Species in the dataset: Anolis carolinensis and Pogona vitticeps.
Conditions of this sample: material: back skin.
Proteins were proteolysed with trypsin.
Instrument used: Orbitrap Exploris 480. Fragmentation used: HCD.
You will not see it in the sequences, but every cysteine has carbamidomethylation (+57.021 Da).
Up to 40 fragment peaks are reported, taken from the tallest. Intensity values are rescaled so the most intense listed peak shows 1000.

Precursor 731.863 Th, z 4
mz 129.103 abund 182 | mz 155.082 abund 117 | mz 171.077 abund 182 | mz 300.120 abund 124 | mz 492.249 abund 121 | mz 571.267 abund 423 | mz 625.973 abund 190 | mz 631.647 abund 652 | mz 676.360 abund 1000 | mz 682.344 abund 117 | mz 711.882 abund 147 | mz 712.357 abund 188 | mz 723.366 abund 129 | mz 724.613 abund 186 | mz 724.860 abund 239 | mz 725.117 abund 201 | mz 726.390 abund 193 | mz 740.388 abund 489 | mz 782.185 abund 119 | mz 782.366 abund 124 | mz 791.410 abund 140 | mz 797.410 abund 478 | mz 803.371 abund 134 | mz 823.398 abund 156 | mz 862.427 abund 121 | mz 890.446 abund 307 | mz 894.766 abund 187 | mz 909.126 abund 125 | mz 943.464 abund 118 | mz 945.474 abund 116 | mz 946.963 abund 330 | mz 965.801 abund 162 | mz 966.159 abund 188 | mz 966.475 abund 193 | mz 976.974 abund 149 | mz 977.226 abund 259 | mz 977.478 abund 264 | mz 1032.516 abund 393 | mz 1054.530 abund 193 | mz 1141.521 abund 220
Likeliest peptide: none found